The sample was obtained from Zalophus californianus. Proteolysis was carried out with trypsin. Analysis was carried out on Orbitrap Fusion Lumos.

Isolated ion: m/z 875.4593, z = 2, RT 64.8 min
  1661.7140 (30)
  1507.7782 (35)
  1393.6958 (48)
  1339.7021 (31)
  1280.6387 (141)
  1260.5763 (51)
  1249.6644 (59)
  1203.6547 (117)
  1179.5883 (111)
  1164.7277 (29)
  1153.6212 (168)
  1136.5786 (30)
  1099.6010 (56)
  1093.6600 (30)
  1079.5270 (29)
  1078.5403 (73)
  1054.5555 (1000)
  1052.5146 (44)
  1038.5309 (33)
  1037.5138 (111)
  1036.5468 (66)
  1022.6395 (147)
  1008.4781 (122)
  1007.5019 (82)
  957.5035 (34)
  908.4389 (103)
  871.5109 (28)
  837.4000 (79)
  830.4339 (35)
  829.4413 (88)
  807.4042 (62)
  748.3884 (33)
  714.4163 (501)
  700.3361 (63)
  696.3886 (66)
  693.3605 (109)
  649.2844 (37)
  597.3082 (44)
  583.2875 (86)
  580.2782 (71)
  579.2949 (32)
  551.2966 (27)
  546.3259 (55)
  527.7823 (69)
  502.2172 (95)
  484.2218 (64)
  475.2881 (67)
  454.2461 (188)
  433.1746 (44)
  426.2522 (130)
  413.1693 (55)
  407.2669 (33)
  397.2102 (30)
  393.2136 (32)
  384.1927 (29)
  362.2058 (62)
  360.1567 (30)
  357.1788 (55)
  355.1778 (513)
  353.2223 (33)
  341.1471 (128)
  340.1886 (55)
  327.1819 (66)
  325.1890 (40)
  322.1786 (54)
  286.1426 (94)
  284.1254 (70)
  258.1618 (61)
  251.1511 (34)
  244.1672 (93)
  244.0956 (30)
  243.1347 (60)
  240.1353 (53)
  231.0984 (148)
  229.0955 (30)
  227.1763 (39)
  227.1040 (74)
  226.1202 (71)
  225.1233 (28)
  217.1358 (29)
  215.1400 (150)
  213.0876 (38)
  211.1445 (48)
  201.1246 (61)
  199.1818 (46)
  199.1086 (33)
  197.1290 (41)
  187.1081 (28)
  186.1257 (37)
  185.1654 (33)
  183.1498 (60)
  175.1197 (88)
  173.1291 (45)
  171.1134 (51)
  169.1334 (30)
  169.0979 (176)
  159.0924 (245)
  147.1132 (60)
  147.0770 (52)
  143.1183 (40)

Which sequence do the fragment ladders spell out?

Neutral precursor mass: 1748.904 Da, from m/z 875.4593 at charge 2+.

Series: y; read from: C-terminus; start: water plus a proton (19.018):
y1 147.1132: +128.0954 = K
y3 362.2058: +215.0926 = a gap that may be N + T, or Q + S (this step gives no order)
y4 475.2881: +113.0823 = L/I
y5 546.3259: +71.0378 = A
y7 714.4163: +168.0904 = a gap that may be A + P (this step gives no order)
y8 829.4413: +115.0250 = D
y9 957.5035: +128.0622 = Q
y10 1054.5555: +97.0520 = P
y11 1153.6212: +99.0657 = V
y12 1339.7021: +186.0809 = W
Intact peptide (MH+) less the final y ion: 410.21 = a stretch of undetermined residues

Reading from the N-terminal end, the b series starts at a proton (1.007):
b2 243.1347: +242.1274 = a gap that may be E + L/I, or K + N (this step gives no order)
b3 340.1886: +97.0539 = P
b5 597.3082: +257.1196 = a gap that may be A + W, or E + K, or E + Q (this step gives no order)

Between the cleavages of b 340.1886 and y 1339.7021, by the precursor mass: 71.03 = A

That gives [gap 242.1274]PAWVPQD[gap 168.0904]AL[gap 215.0926]K; these steps do not settle the rest. L = Leu or Ile.

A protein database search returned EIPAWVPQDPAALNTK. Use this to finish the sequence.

Gap 242.1274 -> EI (242.127)
Gap 168.0904 -> PA (168.090)
Gap 215.0926 -> NT (215.091)
The whole peptide comes to 1748.910 Da, against 1748.904 measured.

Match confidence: probable, 90%
Fragment annotation:
y1: 147.1132
imm W: 159.0924
a2: 215.1400
b2-H2O: 225.1233
int(PAA): 240.1353
b2: 243.1347
int(DPA): 284.1254
b3-H2O: 322.1786
int(VPQ): 325.1890
b3: 340.1886
int(PQD): 341.1471
int(PAAL): 353.2223
int(PAW): 355.1778
y3: 362.2058
b4-H2O: 393.2136
int(PAWV): 454.2461
y4: 475.2881
y10^2: 527.7823
y5: 546.3259
int(PAWVP): 551.2966
b5-H2O: 579.2949
int(PQDPAA): 580.2782
b5: 597.3082
y7: 714.4163
y8: 829.4413
y9: 957.5035
y10-H2O: 1036.5468
y10: 1054.5555
y11: 1153.6212
y12: 1339.7021